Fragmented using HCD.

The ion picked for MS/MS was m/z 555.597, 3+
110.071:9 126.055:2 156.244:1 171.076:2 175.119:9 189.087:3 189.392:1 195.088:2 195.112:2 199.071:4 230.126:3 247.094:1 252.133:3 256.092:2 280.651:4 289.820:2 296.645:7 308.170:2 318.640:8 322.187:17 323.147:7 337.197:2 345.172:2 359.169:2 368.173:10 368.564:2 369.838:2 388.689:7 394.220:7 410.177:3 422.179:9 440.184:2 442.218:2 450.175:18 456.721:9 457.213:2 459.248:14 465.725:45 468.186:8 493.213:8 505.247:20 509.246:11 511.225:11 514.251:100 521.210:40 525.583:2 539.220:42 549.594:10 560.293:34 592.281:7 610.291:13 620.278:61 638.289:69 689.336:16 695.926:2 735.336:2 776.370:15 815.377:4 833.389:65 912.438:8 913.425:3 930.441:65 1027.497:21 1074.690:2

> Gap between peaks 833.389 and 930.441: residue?
Gap: 97.052 | Match: proline (P) | Residue mass: 97.053

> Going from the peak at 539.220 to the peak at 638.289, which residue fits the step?
The gap comes to 99.069. The residue that fits is valine (V), residue mass 99.068.

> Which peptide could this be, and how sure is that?
ESGGHAVPPGSETHFR
Confidence: 99%

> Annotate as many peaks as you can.
Imm-H 110.071
y1 175.119
a2 189.087
internal GH 195.088
internal PP 195.112
b2-H2O 199.071
y3++ 230.126
internal PPG 252.133
b3-H2O 256.092
y4++ 280.651
internal HAV 308.170
y2 322.187
internal GGHA 323.147
y5++ 345.172
b8-H2O++ 359.169
b8++ 368.173
y6++ 388.689
y3-NH3 442.218
b5-H2O 450.175
y8-H2O++ 456.721
y8-NH3++ 457.213
y3 459.248
y8++ 465.725
b5 468.186
y9-H2O++ 505.247
a6 511.225
y9++ 514.251
b6-H2O 521.210
b6 539.220
parent-H2O+++ 549.594
y4 560.293
a7 610.291
b7-H2O 620.278
b7 638.289
y5 689.336
b8 735.336
y6 776.370
y7-H2O 815.377
y7 833.389
y8-H2O 912.438
y8 930.441
y9 1027.497

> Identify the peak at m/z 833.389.
Peak m/z 833.389 -> y7: the last 7 residues (GSETHFR), charge 1+.

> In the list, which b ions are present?
b5, b6, b7 and b8.

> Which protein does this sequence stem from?
BolA-like protein 1 (BOLA1, Q9Y3E2), residues 54 to 69.

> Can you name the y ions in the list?
y1, y2, y3, y4, y5, y6, y7, y8 and y9.